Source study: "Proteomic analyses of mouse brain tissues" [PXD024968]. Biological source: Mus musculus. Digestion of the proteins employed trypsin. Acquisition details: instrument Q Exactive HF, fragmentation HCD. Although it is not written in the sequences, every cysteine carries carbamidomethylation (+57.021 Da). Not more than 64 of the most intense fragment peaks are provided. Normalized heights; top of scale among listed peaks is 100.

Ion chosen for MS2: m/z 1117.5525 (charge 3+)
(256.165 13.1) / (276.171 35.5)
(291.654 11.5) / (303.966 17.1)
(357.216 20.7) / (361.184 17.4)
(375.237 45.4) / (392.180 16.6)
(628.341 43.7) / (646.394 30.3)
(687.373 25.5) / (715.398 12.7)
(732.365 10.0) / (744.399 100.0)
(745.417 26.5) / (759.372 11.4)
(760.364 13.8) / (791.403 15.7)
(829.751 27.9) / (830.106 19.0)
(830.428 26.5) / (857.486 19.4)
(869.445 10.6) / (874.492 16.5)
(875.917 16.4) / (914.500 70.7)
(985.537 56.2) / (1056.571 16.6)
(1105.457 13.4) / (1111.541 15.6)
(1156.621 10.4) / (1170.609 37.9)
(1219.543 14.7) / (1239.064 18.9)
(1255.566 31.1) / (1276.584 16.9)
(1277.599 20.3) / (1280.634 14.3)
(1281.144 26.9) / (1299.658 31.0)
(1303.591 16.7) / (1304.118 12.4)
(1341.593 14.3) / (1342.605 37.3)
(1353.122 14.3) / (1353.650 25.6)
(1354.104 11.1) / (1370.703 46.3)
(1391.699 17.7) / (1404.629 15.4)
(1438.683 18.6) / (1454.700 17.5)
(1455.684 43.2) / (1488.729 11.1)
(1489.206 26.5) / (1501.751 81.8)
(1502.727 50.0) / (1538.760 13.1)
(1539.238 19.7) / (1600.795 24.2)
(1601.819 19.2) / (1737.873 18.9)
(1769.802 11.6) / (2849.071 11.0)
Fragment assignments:
ion	m/z
y7+	687.373
y8+ +G	744.399
y9+ +I	857.486
y10+ +G	914.500
y11+ +A	985.537
y12+ +A	1056.571
y13+ +N	1170.609
y14+ +E	1299.658
y15+ +A	1370.703
y16+ +M	1501.751
y17+ +V	1600.795
y18+ +H	1737.873
y18++	869.445
y24++	1239.064
y25++ +E	1303.591
y26++ +V	1353.122
b2+ +FK	276.171
b3+ +V	375.237
b6+ +TGL	646.394
b8+ +VE	874.492
b15++	875.917
b24++	1304.118
b29++	1488.729
y3-H2O+	357.216
y15-NH3+	1353.650
b11-H2O+	1156.621
precursor-H2O+++	1111.541
Sequence: FKVTGLVEGNEYEFHVMAENAAGIGPASGISR
ID confidence: firm, 99%
Close rivals: none found
PTMs: none
Molecular formula: C148H228N40O47S
Precursor error: -1.3 ppm
Matched intensity: 53%
Bond coverage: 18 of 31
Protein match: Titin (Ttn, A2ASS6)
Protein positions: 30001-30032
Protein's organism: Mus musculus
Measured neutral mass: 3349.636 Da
Order taken from the database: F1-K2, T4-L6, G9-F14, P26-G29, I30-R32